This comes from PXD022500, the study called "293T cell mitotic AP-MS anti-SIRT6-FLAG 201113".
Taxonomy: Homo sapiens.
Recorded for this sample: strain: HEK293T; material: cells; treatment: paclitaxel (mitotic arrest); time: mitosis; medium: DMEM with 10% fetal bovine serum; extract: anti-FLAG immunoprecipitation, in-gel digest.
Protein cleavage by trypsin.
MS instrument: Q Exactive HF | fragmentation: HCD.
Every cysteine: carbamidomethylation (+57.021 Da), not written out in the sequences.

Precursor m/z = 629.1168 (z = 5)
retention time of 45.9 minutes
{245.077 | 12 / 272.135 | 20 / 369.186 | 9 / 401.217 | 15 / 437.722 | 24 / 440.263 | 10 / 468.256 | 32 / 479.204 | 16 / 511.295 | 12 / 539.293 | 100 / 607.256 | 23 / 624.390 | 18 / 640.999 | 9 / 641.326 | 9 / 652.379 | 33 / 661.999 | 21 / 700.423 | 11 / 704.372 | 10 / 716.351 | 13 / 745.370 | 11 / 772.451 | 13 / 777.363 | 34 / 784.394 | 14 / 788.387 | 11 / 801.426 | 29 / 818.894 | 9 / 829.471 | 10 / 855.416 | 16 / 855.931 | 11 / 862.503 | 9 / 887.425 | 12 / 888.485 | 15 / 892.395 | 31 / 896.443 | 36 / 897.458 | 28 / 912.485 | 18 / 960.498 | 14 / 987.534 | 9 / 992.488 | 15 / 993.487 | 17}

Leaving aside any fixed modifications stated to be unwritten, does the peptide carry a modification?
Yes, the peptide is modified: oxidation on M14.

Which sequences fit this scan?
RDPVALEDVYPIHM[Oxidation]ILENKDGIQGSCR (very strong)

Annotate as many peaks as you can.
ion	m/z
b5	539.29
b8	896.44
y7	777.36
b6	652.38
b4	468.26
y8	892.40
y5	607.26
y17 3+	662.00
b2	272.14
y4	479.20
y17 2+	992.49
y18 3+	716.35
y15 2+	887.43
internal-ED	245.08
a5	511.30
y13 2+	745.37
a4	440.26
y14 2+	818.89
b3	369.19

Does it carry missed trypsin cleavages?
Missed cleavage count: 2; located after R1 and K19.

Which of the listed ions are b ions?
b2, b3, b4, b5, b6 and b8.

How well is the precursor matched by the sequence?
Against the calculated m/z of 629.1149, the error is +3.0 ppm.

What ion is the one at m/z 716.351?
Peak at m/z 716.351, assigned y18 3+: the last 18 residues (YPIHMILENKDGIQGSCR), charge 3+.